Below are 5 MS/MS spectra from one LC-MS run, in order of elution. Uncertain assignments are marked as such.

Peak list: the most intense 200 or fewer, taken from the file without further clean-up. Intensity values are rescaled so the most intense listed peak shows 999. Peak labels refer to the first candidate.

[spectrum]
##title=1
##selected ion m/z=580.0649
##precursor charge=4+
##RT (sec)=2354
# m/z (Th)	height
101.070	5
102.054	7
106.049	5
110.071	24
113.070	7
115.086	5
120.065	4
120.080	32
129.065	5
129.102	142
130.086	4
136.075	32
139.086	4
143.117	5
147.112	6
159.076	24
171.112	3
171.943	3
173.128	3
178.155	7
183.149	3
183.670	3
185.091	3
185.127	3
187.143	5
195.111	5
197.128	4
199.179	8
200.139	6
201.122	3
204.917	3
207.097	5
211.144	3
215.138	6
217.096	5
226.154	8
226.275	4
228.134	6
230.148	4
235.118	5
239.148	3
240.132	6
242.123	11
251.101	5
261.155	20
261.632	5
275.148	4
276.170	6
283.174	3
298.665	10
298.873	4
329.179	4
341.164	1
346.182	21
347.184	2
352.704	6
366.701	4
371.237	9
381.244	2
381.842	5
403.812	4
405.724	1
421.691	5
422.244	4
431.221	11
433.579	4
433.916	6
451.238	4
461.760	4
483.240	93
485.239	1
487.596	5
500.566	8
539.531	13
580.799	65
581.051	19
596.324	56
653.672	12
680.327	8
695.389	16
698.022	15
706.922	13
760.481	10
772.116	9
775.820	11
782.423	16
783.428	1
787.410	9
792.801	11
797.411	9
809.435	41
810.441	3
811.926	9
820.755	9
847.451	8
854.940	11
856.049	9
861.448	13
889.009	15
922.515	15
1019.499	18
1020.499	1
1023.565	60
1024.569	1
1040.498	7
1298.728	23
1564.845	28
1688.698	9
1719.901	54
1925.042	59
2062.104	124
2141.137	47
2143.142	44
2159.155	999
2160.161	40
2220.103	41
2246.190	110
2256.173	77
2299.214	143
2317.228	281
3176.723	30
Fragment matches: 346.18 (y3); 483.24 (y4); 242.12 (y4^2); 596.32 (y5); 298.67 (y5^2); 695.39 (y6); 809.44 (y7); 922.52 (y8); 461.76 (y8^2); 1023.57 (y9); 1298.73 (y11); 433.58 (y11^3); 1925.04 (y16); 2062.10 (y17); 2159.16 (y18); 2246.19 (y19); 159.08 (b2); 275.15 (b5^2); 680.33 (b6); 1019.50 (b9); 811.93 (b14^2); 2141.14 (y18-H2O); 228.13 (a3); 2317.23 (prec); 183.15 (internal PL-CO); 185.09 (internal SP); 187.14 (internal TL-CO); 197.13 (internal TL-H2O); 211.14 (internal PL); 215.14 (internal TL); 230.15 (internal KT); 235.12 (internal PH); 276.17 (internal FK); 329.18 (internal TLN); 102.05 (imm. E); 110.07 (imm. H); 120.08 (imm. F); 347.18 (y3 M+1); 433.92 (y11^3 M+1); 810.44 (y7 M+1); 1020.50 (b9 M+1); 1024.57 (y9 M+1); 2160.16 (y18 M+1)
Shortlist: {"ASPHRMPLEFKTLNVLHNRG": "99%"}
Elemental formula: C102H165N33O27S
Intensity explained: 66%
Cleavages seen: 14 of 19

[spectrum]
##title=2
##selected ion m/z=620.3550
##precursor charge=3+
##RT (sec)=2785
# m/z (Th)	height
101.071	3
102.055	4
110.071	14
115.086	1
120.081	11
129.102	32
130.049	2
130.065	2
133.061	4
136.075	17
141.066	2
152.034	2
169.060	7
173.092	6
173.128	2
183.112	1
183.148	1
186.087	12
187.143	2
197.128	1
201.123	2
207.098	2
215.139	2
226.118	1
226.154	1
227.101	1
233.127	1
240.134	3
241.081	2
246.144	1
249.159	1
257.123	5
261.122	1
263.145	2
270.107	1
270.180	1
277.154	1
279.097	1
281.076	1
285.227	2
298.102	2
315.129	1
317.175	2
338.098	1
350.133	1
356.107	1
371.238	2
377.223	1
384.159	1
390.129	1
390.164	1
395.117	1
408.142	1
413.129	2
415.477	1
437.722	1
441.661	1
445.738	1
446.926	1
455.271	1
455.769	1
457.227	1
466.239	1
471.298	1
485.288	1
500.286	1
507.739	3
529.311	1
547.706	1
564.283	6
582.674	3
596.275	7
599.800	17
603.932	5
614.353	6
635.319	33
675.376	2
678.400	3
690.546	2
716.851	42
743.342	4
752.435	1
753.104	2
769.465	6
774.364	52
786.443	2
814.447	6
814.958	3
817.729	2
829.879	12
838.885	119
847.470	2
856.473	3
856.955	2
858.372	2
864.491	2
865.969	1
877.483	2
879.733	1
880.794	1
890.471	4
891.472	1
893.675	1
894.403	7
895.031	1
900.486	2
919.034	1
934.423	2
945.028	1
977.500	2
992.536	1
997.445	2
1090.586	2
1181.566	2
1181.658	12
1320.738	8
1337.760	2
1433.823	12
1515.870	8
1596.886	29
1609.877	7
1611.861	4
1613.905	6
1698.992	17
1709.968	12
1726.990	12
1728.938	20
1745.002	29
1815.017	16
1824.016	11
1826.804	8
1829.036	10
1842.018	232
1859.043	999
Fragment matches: 133.06 (y1); 246.14 (y2); 678.40 (y5); 890.47 (y7); 445.74 (y7^2); 977.50 (y8); 1090.59 (y9); 1515.87 (y12); 215.14 (b2); 500.29 (b4); 769.47 (b6); 485.29 (b8^2); 1181.66 (b10); 1337.76 (b11); 1613.91 (b13); 1726.99 (b14); 814.45 (y13-NH3^2); 1728.94 (y14-NH3); 864.49 (y14-H2O^2); 197.13 (b2-H2O); 752.44 (b6-NH3); 1320.74 (b11-NH3); 1433.82 (b12-NH3); 1596.89 (b13-NH3); 1709.97 (b14-NH3); 187.14 (a2); 1698.99 (a14); 614.35 (prec-H2O^3); 1859.04 (prec); 102.06 (imm. E); 136.08 (imm. Y); 891.47 (y7 M+1)
Shortlist: {"LTERLRISPDRIYIN": "60%"}

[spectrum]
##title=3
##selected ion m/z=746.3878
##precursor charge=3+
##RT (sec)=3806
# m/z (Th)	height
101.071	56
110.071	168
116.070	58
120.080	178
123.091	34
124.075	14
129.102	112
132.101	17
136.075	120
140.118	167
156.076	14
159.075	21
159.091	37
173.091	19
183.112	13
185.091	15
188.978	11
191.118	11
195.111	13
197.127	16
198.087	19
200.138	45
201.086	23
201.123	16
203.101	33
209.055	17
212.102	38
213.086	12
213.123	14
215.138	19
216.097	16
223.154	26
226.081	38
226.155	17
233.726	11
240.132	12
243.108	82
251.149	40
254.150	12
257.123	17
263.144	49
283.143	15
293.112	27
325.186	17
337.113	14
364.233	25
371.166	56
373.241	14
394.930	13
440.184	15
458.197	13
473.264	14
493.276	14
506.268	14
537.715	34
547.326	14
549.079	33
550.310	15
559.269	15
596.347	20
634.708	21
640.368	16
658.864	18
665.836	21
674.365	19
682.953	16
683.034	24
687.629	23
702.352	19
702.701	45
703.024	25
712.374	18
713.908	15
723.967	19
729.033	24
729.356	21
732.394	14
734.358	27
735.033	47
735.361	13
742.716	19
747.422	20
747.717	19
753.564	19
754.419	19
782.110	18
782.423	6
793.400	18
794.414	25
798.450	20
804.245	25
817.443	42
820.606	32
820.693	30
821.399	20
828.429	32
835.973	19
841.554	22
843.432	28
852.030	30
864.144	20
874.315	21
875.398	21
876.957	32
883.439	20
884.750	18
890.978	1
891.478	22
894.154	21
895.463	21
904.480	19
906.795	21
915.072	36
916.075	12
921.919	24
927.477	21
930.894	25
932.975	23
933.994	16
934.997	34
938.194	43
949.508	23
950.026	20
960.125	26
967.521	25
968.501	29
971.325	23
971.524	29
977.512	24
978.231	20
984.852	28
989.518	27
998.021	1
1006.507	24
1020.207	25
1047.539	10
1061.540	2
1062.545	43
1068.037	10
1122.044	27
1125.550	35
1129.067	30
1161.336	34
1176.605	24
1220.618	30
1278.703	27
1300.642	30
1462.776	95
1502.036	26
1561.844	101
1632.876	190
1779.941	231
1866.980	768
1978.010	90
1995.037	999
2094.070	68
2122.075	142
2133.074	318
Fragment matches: 116.07 (y1); 971.52 (y8); 1462.78 (y12); 1561.84 (y13); 1632.88 (y14); 1779.94 (y15); 1866.98 (y16); 933.99 (y16^2); 1995.04 (y17); 998.02 (y17^2); 243.11 (b2); 371.17 (b3); 458.20 (b4); 932.98 (b16^2); 968.50 (b17^2); 2122.08 (b18); 1061.54 (b18^2); 1978.01 (y17-NH3); 226.08 (b2-NH3); 440.18 (b4-H2O); 2094.07 (a18); 173.09 (internal EA-CO); 197.13 (internal TL-H2O); 198.09 (internal QS-H2O); 201.09 (internal EA); 215.14 (internal TL); 216.10 (internal QS); 257.12 (internal QQ); 101.07 (imm. Q); 120.08 (imm. F); 136.08 (imm. Y); 159.09 (imm. W)
Shortlist: {"NQQSFAVARTYTLVREAWP": "99%"}
Elemental formula: C101H153N29O29
Intensity explained: 50%
Cleavages seen: 10 of 18

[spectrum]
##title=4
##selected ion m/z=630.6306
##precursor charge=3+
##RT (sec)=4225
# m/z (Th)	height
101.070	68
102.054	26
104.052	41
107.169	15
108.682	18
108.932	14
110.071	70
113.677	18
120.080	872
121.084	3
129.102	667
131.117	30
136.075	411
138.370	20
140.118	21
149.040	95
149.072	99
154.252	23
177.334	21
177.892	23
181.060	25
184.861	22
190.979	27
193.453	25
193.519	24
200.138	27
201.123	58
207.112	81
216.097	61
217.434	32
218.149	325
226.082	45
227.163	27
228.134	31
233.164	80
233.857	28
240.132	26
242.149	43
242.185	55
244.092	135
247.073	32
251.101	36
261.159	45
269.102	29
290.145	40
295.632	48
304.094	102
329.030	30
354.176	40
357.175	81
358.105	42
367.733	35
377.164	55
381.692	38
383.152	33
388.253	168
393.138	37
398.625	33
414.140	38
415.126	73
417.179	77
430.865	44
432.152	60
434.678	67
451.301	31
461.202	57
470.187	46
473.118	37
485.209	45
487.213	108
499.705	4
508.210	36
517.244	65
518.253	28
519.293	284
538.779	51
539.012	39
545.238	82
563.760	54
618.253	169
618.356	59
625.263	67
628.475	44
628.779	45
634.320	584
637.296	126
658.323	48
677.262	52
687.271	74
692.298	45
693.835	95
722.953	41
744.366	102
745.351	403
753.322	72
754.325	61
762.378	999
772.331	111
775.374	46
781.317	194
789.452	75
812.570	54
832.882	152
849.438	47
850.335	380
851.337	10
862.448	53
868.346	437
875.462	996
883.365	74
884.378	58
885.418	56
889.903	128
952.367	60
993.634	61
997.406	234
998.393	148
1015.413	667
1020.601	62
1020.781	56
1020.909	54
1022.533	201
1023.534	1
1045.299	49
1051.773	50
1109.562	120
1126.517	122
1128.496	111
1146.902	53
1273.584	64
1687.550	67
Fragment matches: 218.15 (y2); 388.25 (y4); 519.29 (y5); 634.32 (y6); 762.38 (y7); 381.69 (y7^2); 875.46 (y8); 1022.53 (y9); 1109.56 (y10); 244.09 (b2); 487.21 (b4); 618.25 (b5); 781.32 (b6); 868.35 (b7); 434.68 (b7^2); 1015.41 (b8); 508.21 (b8^2); 1128.50 (b9); 628.78 (b10^2); 200.14 (y2-H2O); 201.12 (y2-NH3); 744.37 (y7-H2O); 745.35 (y7-NH3); 226.08 (b2-H2O); 354.18 (b3-H2O); 470.19 (b4-NH3); 850.34 (b7-H2O); 997.41 (b8-H2O); 998.39 (b8-NH3); 216.10 (a2); 753.32 (a6); 233.16 (internal FL-CO); 242.15 (internal LQ); 242.19 (internal LK); 247.07 (internal DM); 251.10 (internal YS); 261.16 (internal FL); 304.09 (internal DMG); 357.18 (internal LQD); 417.18 (internal DMGL); 432.15 (internal QDMG); 101.07 (imm. Q); 102.05 (imm. E); 104.05 (imm. M); 120.08 (imm. F); 136.08 (imm. Y); 121.08 (imm. F M+1); 754.33 (a6 M+1); 851.34 (b7-H2O M+1); 1023.53 (y9 M+1)
Shortlist: {"NEKDMYSFLQDMGLKA": "99%"}
Elemental formula: C82H128N20O27S2
Intensity explained: 67%
Cleavages seen: 11 of 15

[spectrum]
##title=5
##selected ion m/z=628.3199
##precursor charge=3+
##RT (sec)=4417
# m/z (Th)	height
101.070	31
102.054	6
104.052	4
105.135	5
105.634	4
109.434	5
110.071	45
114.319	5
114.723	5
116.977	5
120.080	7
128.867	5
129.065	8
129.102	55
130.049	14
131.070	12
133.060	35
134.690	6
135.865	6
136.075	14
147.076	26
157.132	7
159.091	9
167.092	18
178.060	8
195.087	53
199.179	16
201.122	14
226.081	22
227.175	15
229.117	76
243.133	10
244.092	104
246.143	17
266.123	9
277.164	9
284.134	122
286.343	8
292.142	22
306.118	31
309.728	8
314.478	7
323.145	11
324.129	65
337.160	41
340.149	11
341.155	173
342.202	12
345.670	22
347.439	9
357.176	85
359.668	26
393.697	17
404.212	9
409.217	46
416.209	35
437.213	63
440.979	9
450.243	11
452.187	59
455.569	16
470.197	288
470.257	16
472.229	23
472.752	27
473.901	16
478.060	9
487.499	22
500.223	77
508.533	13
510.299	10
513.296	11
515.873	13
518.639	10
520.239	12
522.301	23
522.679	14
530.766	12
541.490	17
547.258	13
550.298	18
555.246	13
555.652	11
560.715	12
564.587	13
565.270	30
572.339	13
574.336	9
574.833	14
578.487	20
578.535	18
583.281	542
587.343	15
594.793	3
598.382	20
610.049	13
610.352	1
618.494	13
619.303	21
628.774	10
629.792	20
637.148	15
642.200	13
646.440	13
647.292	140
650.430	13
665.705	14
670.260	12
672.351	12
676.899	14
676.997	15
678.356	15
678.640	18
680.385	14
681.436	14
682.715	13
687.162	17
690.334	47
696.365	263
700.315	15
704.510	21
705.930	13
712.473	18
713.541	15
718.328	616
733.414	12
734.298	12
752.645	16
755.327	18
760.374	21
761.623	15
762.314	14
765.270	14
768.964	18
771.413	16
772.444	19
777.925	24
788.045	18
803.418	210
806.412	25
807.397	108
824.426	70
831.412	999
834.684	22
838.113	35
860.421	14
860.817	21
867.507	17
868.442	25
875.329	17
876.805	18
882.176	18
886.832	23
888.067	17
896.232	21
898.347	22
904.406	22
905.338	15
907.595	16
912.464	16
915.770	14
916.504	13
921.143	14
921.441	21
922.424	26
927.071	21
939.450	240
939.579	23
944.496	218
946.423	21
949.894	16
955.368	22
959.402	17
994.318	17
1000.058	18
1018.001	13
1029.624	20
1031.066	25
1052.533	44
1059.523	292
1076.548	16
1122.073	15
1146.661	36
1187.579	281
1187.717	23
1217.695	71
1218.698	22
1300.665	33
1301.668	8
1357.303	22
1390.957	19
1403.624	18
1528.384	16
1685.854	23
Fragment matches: 147.08 (y1); 284.13 (y2); 341.16 (y3); 470.20 (y4); 583.28 (y5); 292.14 (y5^2); 696.37 (y6); 824.43 (y7); 939.45 (y8); 1052.53 (y9); 129.07 (b2); 337.16 (b4); 500.22 (b5); 647.29 (b6); 718.33 (b7); 359.67 (b7^2); 831.41 (b8); 416.21 (b8^2); 944.50 (b9); 472.75 (b9^2); 1059.52 (b10); 1187.58 (b11); 1300.67 (b12); 130.05 (y1-NH3); 266.12 (y2-H2O); 323.15 (y3-H2O); 324.13 (y3-NH3); 452.19 (y4-H2O); 565.27 (y5-H2O); 678.36 (y6-H2O); 806.41 (y7-H2O); 807.40 (y7-NH3); 921.44 (y8-H2O); 922.42 (y8-NH3); 700.32 (b7-H2O); 860.42 (b16-NH3^2); 101.07 (a2); 472.23 (a5); 690.33 (a7); 803.42 (a8); 916.50 (a9); 167.09 (internal GH-CO); 195.09 (internal GH); 199.18 (internal II-CO); 201.12 (internal ID-CO); 227.18 (internal II); 229.12 (internal ID); 243.13 (internal IE); 244.09 (internal DQ); 342.20 (internal IID); 357.18 (internal IDQ); 437.21 (internal IEGH); 470.26 (internal IIDQ); 102.05 (imm. E); 110.07 (imm. H); 120.08 (imm. F); 136.08 (imm. Y); 1301.67 (b12 M+1)
Shortlist: {"AGAHYFAIIDQLIEGHQ": "99%"}
Elemental formula: C86H127N23O25
Intensity explained: 73%
Cleavages seen: 14 of 16

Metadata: The sample under study is from Bos taurus. Cell lysis, BoLA-I depletion then BoLA-DR immunoaffinity capture (ILA-21), acid elution, RP-HPLC fractionation with odd/even pooling; nanoLC-MS/MS on PepMap C18, HCD top20 on Orbitrap Fusion Lumos or Q Exactive HF-X. No protease was used to prepare these peptides.